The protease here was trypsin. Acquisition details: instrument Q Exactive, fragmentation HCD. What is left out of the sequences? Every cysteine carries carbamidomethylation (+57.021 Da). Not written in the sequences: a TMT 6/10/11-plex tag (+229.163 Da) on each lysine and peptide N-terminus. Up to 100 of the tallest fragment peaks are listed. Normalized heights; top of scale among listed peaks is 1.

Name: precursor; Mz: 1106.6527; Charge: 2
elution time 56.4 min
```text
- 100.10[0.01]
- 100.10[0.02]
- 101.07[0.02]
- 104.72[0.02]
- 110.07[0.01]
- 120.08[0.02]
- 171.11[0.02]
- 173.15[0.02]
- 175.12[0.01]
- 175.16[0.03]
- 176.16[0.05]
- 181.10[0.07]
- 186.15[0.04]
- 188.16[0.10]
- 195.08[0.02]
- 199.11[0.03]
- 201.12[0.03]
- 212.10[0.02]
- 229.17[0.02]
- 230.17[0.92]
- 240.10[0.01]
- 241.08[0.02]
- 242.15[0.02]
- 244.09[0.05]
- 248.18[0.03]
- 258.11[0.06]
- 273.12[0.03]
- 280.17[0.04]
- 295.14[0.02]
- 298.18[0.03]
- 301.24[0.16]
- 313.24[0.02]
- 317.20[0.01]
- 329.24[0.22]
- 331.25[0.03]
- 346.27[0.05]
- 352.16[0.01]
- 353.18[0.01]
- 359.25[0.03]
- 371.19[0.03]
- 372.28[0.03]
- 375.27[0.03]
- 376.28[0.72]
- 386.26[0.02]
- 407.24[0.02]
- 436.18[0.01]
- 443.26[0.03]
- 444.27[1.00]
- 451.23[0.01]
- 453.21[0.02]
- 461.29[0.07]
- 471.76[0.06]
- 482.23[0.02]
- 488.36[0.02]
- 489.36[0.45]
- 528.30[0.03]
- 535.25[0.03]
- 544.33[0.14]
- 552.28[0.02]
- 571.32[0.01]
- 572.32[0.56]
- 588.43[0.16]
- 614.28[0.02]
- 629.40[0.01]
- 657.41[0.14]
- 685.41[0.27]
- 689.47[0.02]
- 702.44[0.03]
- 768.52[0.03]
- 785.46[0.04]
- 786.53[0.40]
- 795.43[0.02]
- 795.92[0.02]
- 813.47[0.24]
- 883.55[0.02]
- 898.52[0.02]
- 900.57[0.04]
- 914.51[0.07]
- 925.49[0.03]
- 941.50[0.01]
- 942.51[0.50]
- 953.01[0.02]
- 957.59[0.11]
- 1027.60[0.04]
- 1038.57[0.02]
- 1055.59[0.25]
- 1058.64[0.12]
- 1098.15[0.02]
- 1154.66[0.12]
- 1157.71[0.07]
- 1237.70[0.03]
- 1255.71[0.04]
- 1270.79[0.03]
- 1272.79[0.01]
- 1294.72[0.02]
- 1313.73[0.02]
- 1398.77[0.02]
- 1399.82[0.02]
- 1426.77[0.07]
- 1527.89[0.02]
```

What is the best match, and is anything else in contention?
VDQIQEIVTGNPTVIK
Probability: 0.99
Not ruled out: none

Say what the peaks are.
y1+ = 376.28, y2+ = 489.36, y3+ = 588.43, y4+ = 689.47, y5+ = 786.53, y6+ = 900.57, y7+ = 957.59, y8+ = 1058.64, y9+ = 1157.71, y10+ = 1270.79, y12+ = 1527.89, b1+ = 329.24, b2+ = 444.27, b3+ = 572.32, b4+ = 685.41, b5+ = 813.47, b6+ = 942.51, b7+ = 1055.59, b8+ = 1154.66, b9+ = 1255.71, b11+ = 1426.77, y1-NH3+ = 359.25, y5-H2O+ = 768.52, y6-NH3+ = 883.55, b6-NH3+ = 925.49, b7-NH3+ = 1038.57, b9-H2O+ = 1237.70, b10-H2O+ = 1294.72, a1+ = 301.24, a3+ = 544.33, a4+ = 657.41, a6+ = 914.51, a7+ = 1027.60, a11+ = 1398.77, prec-NH3++ = 1098.15, internal PT-CO = 171.11, internal PT-H2O = 181.10, internal PT = 199.11, internal VT = 201.12, internal NP = 212.10, internal QE-H2O = 240.10, internal QI = 242.15, internal DQ = 244.09, internal QE = 258.11, internal TGN = 273.12, internal PTV-H2O = 280.17, internal PTV = 298.18, internal IQE-H2O = 353.18, internal IQE = 371.19, imm(Q) = 101.07, cleaved tag = 230.17

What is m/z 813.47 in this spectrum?
The signal at m/z 813.47 is annotated b5+: the first 5 residues (VDQIQ), charge 1+.

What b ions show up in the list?
b1, b2, b3, b4, b5, b6, b7, b8, b9 and b11.

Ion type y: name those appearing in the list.
y1, y2, y3, y4, y5, y6, y7, y8, y9, y10 and y12.

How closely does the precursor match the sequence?
A theoretical m/z of 1106.6513 puts the error at +1.3 ppm.